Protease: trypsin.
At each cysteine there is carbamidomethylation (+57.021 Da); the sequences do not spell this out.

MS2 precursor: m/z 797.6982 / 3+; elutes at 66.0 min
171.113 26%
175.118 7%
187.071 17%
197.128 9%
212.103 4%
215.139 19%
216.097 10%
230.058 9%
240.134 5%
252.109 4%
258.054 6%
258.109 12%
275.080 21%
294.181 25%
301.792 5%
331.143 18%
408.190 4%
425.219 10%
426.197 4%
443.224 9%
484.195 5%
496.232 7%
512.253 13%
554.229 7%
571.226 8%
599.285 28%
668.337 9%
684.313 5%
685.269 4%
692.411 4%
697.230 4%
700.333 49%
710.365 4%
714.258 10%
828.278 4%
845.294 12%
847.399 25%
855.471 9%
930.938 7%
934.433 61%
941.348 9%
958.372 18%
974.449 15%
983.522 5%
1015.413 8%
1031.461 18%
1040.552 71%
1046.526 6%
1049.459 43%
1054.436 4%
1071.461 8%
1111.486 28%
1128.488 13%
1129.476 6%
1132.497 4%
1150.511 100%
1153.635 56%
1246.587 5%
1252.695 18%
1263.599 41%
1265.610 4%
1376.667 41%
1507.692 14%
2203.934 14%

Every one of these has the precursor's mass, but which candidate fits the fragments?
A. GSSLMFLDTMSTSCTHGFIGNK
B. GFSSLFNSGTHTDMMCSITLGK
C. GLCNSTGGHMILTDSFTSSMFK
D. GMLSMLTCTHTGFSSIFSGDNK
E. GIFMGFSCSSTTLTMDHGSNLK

Option C: GLCNSTGGHMILTDSFTSSMFK. Matches among the b and y ions: 0 for A, 0 for B, 15 for C, 1 for D and 1 for E.

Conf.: 99%
Peaks accounted for:
mz,ion
171.113,b2
197.128,internal-LT-18
215.139,internal-LT
252.109,internal-GGH
275.080,internal-CN
294.181,y2
331.143,b3
408.190,y3-17
425.219,y3
512.253,y4
599.285,y5
700.333,y6
847.399,y7
934.433,y8
1015.413,b10
1049.459,y9
1128.488,b11
1132.497,y10-18
1150.511,y10
1263.599,y11
1376.667,y12
2203.934,y20-17
Looks chimeric with: GASQVIGQYYQLIR [z=2] - y1 175.118, b3 216.097, b5 443.224, y5 692.411, y6 855.471, y8 1040.552, y9 1153.635